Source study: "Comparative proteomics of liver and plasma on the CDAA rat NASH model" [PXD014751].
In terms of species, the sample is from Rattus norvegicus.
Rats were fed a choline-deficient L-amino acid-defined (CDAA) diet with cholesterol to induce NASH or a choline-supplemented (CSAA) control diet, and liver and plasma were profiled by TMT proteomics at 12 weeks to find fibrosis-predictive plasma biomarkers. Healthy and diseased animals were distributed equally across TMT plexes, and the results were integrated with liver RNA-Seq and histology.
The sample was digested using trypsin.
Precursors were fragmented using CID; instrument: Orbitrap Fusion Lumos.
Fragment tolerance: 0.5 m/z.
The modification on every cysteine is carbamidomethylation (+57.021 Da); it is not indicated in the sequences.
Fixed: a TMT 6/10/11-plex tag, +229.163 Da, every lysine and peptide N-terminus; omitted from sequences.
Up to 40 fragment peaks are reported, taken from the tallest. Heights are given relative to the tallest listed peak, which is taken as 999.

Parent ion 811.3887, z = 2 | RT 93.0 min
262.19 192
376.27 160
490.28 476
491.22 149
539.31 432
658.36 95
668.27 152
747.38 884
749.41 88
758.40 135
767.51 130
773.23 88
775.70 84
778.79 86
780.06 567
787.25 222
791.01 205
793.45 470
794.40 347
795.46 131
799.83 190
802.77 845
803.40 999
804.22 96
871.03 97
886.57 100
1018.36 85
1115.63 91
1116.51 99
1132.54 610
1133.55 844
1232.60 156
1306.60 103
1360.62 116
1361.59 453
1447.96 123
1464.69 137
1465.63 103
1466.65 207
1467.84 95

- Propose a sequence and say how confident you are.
  SNLNNNMDVESR 0.95

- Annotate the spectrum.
  802.77: parent-18^2+
1132.54: b(8)
490.28: y(4)
262.19: y(2)
491.22: y(4) isotope
1360.62: b(10)
886.57: b(6)
658.36: b(4)
1115.63: b(8)-17

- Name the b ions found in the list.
  b4, b6, b8 and b10.

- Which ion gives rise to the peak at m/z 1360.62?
  That peak, m/z 1360.62, is b(10): the first 10 residues (SNLNNNMDVE), charge 1+.

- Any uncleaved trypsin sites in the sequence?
  Zero.